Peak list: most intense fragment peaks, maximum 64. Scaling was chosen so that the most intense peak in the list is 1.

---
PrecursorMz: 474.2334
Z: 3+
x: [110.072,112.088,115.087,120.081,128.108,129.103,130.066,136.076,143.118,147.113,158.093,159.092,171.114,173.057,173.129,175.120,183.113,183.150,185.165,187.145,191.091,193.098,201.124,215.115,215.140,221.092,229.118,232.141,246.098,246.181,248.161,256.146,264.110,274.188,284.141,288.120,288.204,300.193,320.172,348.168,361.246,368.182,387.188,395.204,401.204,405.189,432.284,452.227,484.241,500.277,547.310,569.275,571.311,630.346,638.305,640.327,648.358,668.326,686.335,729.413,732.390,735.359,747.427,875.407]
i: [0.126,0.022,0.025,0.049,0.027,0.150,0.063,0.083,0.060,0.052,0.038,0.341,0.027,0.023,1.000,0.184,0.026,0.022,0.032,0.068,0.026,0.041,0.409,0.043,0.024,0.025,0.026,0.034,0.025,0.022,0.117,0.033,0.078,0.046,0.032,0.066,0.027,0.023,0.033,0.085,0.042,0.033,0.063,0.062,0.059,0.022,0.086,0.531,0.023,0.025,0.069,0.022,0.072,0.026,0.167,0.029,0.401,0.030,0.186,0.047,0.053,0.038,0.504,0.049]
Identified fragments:
175.120	y1 +R
232.141	y2 +G
395.204	y3 +Y
452.227	y4 +G
638.305	y5 +W
735.359	y6 +P
368.182	y6^2+
571.311	b5
686.335	b6 +D
158.093	y1-NH3
215.115	y2-NH3
668.326	b6-H2O
112.088	imm. R-NH3
136.076	imm. Y
159.092	imm. W
Likeliest peptide: KVEVDDPWGYGR
Match probability: 0.99
Mods: none
Calculated monoisotopic mass: 1419.6783 Da
Precursor mass error: +0.1 ppm
Explained intensity: 30%
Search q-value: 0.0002
Observed mass: 1419.678 Da
Residues the ladder does not order: K1-D5

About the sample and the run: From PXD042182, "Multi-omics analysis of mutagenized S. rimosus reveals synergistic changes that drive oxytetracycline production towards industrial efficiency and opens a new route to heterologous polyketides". Derived from Streptomyces rimosus subsp. rimosus. Protease used: trypsin. The instrument used was Q Exactive HF. Peaks come from MaxQuant's processed lists, in which most multiply charged fragments are given as 1+.